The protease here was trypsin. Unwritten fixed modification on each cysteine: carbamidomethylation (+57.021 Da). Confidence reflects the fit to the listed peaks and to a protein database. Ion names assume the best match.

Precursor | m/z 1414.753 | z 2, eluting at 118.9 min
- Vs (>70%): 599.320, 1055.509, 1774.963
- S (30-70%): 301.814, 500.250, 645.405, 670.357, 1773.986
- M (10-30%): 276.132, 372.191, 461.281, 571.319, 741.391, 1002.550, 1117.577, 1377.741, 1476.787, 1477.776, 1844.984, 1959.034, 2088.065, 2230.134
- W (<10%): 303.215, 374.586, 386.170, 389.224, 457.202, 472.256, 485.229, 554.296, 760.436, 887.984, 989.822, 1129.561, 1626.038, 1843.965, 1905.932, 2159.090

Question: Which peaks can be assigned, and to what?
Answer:
- 303.215: y2
- 461.281: y4
- 645.405: y6
- 760.436: y7
- 1002.550: y9
- 1117.577: y10
- 1377.741: y12
- 1476.787: y13
- 1773.986: y16
- 1844.984: y17
- 1959.034: y18
- 2088.065: y19
- 2230.134: y21
- 372.191: b3
- 500.250: b4
- 599.320: b5
- 670.357: b6
- 741.391: b7
- 1055.509: b10
- 472.256: a4
- 571.319: a5
- 276.132: internal-FQ

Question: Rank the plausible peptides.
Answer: [Gln->pyro-Glu]-QLFQVAAENAPSIVFIDEIDAIGTKR, 0.99

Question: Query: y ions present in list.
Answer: y2, y4, y6, y7, y9, y10, y12, y13, y16, y17, y18, y19 and y21.